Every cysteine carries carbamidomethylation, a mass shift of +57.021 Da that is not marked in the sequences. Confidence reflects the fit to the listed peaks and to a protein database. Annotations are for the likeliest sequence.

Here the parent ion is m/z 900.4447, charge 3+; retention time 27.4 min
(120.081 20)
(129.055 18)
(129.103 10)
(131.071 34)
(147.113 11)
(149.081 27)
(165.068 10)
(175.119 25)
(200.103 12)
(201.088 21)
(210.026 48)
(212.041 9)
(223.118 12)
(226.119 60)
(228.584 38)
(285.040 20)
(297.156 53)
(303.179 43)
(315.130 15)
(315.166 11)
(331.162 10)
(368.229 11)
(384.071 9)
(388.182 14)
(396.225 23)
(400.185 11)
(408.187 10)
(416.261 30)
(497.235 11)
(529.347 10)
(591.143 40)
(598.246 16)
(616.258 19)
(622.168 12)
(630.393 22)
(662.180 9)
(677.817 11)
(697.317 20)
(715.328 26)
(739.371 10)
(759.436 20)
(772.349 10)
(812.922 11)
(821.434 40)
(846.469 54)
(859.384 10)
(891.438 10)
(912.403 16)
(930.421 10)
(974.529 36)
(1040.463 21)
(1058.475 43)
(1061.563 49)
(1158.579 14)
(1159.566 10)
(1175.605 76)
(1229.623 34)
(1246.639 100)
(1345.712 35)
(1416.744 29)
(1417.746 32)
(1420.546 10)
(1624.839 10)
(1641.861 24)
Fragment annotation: 175.119 (y(1)), 200.103 (int(AQ)), 201.088 (b(2)), 226.119 (int(QP)), 297.156 (int(AQP)), 303.179 (y(3)), 315.130 (int(AGAD)), 315.166 (int(VGSA)), 396.225 (int(PQAV)), 400.185 (b(5)), 416.261 (y(4)), 529.347 (y(5)), 598.246 (b(7)-H2O), 616.258 (b(7)), 630.393 (y(6)), 697.317 (b(8)-H2O), 715.328 (b(8)), 759.436 (y(7)), 772.349 (b(9)), 812.922 (y(16)-NH3^2), 821.434 (y(16)^2), 846.469 (y(8)), 859.384 (b(10)), 912.403 (b(11)-H2O), 930.421 (b(11)), 974.529 (y(9)), 1040.463 (b(12)-H2O), 1058.475 (b(12)), 1061.563 (y(10)), 1158.579 (y(11)-NH3), 1175.605 (y(11)), 1229.623 (y(12)-NH3), 1246.639 (y(12)), 1345.712 (y(13)), 1416.744 (y(14)), 1417.746 (y(14)+i), 1624.839 (y(16)-NH3), 1641.861 (y(16))
Assignment: AEAGADTVGSAQPQAVANSQSETLLGAR
Probability: 0.99
Modifications: none
Chemical formula: C110H183N35O44
Mass error: -1.3 ppm
Explained intensity: 72%
Bond coverage: 21 of 27
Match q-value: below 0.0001
Measured neutral mass: 2698.312 Da

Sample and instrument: Sample organism: Homo sapiens. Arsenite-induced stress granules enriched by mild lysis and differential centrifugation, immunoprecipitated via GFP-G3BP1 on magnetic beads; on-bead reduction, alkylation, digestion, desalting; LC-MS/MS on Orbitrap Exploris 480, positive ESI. Recorded for this sample: material: stress granule immunoprecipitate; genotype: FUS P525L; treatment: anti-GFP pull-down (GFP-G3BP1); stress: sodium arsenite 0.5 mM. Digestion of the proteins employed trypsin. Data were collected with HCD fragmentation on Orbitrap Exploris 480.